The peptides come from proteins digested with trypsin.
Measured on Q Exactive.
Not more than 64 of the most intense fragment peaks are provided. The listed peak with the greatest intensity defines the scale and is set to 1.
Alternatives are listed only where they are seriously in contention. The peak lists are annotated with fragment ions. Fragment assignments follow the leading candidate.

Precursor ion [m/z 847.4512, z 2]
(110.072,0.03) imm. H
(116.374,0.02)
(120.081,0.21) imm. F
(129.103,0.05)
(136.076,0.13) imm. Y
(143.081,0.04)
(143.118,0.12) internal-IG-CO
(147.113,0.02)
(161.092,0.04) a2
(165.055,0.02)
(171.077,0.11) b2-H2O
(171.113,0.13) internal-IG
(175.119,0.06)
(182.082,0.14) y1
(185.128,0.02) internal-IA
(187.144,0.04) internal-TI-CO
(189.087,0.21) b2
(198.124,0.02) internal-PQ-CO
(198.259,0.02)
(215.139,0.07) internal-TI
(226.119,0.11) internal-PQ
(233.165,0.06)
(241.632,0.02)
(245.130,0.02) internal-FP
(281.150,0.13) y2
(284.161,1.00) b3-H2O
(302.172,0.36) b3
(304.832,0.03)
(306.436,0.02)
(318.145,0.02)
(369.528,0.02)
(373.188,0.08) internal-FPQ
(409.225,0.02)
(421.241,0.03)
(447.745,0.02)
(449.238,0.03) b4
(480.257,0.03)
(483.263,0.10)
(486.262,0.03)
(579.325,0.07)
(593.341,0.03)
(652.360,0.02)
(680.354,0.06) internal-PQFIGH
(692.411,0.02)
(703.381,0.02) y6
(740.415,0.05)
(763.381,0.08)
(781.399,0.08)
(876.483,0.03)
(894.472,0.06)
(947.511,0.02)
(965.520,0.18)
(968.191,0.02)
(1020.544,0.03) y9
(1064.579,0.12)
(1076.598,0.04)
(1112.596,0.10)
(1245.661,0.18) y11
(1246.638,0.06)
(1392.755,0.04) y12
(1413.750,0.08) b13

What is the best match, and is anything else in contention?
STIFPQFIGHTIAVY (confidence 0.99)

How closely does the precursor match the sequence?
The theoretical m/z is 847.4510, which gives an error of +0.2 ppm.

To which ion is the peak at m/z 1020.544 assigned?
Assignment for m/z 1020.544: y9, i.e. the last 9 residues (FIGHTIAVY), charge 1+.